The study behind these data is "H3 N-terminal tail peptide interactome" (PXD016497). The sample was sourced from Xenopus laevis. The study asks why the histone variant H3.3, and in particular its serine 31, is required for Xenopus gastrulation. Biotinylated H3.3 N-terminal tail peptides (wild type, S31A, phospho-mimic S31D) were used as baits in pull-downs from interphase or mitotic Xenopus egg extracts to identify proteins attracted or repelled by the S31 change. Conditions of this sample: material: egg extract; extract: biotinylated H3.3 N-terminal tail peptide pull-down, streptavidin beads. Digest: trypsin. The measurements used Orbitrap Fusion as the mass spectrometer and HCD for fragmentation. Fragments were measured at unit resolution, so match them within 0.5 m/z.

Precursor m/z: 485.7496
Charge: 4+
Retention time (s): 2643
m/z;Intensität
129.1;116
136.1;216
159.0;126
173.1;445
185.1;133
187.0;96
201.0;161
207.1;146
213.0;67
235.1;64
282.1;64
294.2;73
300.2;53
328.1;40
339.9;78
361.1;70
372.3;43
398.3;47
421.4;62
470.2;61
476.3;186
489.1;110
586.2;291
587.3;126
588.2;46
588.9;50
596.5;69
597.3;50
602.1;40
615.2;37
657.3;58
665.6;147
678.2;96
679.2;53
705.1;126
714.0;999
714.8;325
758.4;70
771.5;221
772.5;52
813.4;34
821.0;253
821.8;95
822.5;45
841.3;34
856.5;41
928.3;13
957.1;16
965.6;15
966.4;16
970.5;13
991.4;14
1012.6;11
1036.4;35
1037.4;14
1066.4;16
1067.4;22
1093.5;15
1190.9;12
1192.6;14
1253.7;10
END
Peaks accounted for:
| m/z | ion |
|---|---|
| 361.1 | y2 +WR |
| 489.1 | y3 +Q |
| 586.2 | y4 +P |
| 1036.4 | y8 |
| 1192.6 | y9 +R |
| 665.6 | y10(2+) +H |
| 714.0 | y11(2+) +P |
| 476.3 | y11(3+) |
| 771.5 | y12(2+) +D |
| 821.0 | y13(2+) +V |
| 187.0 | b2 +VS |
| 300.2 | b3 +L |
| 678.2 | b12(2+) |
| 282.1 | b3-H2O |
| 705.1 | y11-H2O(2+) or y11-NH3(2+) |
| 136.1 | imm Y |
| 159.0 | imm W |
| 587.3 | y4 iso1 |
| 1037.4 | y8 iso1 |
Possible peptides: {"VSLVDPHRASEYPQWR": "99%"}
PTMs: none
Molecular formula: C87H130N26O25
Calculated mass: 1938.9700 Da
Precursor error: -0.4 ppm
Matched intensity: 54%
Observed mass: 1938.969 Da
Stretches of unproven order: V1-S2, A9-Y12, W15-R16